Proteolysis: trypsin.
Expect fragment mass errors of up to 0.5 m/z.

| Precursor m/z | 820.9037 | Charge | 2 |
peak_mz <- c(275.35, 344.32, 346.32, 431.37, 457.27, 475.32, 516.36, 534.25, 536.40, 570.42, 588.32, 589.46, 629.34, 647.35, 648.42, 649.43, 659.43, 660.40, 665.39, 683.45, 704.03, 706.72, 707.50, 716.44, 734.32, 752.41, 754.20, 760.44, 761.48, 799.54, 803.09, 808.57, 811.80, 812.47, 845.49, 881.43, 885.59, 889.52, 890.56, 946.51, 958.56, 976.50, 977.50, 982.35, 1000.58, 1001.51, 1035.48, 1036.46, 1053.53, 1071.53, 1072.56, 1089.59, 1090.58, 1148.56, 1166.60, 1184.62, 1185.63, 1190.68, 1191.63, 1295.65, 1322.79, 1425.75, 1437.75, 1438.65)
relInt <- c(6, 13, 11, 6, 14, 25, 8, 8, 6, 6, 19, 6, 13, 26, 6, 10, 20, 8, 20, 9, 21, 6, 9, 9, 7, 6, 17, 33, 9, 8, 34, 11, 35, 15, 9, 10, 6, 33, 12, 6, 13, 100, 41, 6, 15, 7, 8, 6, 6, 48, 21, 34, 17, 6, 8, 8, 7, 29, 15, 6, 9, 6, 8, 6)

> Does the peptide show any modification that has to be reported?
No.

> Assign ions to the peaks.
y3 = 275.35 | y4 = 346.32 | y5-H2O = 457.27 | y5 = 475.32 | b5-H2O = 534.25 | y11-H2O^2 = 536.40 | y6-H2O = 570.42 | y6 = 588.32 | y6 13C = 589.46 | b6-H2O = 647.35 | b6-H2O 13C = 648.42 | y7 = 659.43 | y7 13C = 660.40 | b6 = 665.39 | y14-H2O^2 = 704.03 | b7-H2O = 734.32 | b7 = 752.41 | y8 = 760.44 | y8 13C = 761.48 | precursor-H2O^2 = 811.80 | b8 = 881.43 | y9 = 889.52 | y9 13C = 890.56 | y10-H2O = 958.56 | y10 = 976.50 | y10 13C = 977.50 | b9 = 982.35 | b10-H2O = 1035.48 | b10-H2O 13C = 1036.46 | b10 = 1053.53 | y11 = 1089.59 | y11 13C = 1090.58 | b11-H2O = 1148.56 | b11 = 1166.60 | y12 = 1190.68 | y12 13C = 1191.63 | b12 = 1295.65 | b14 = 1437.75 | b14 13C = 1438.65

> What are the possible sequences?
TDSFTLSETAIEAAGK
P(correct): 0.99

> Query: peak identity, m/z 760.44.
m/z 760.44 is due to y8, that is, the last 8 residues (TAIEAAGK), charge 1+.